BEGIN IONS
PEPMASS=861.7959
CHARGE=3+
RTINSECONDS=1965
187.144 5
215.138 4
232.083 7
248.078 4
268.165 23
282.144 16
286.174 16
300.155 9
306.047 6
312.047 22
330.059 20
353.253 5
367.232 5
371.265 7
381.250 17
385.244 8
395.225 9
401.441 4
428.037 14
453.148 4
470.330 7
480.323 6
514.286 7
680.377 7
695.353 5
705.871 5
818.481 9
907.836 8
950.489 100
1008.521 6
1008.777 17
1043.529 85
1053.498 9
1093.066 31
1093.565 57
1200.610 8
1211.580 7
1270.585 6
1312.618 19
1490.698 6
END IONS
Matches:
- LATLVWPAEQDRAAQDAVAAFIAR - 0.90
Calculated mass: 2582.3605 Da; Explained intensity: 60%; Bond coverage: 6 of 23; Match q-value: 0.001; Organism: Caulobacter vibrioides; Neutral mass: 2582.366 Da; Residues the ladder does not order: L1-T3, P7-D11, R12-D16, A17-R24
Peak assignments: y18^2 (950.489) | y19^2 (1043.529) | y20^2+i (1093.565) | y20^2 (1093.066) | b3-H2O (268.165) | b4-H2O (381.250) | b3 (286.174) | y8 (818.481) | int. ATLV (385.244) | y13^2 (680.377) | b5-H2O (480.323) | int. TL-CO (187.144) | int. TL (215.138)

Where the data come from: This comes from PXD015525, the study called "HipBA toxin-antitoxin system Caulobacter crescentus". The origin of the sample is Caulobacter vibrioides NA1000. The sample: strain: NA1000; material: cells; genotype: wild type; time: exponential phase; medium: PYE; extract: SCX fraction, IMAC phosphopeptide enrichment. Digestion protease: trypsin. Spectra from Q Exactive, fragmentation method HCD.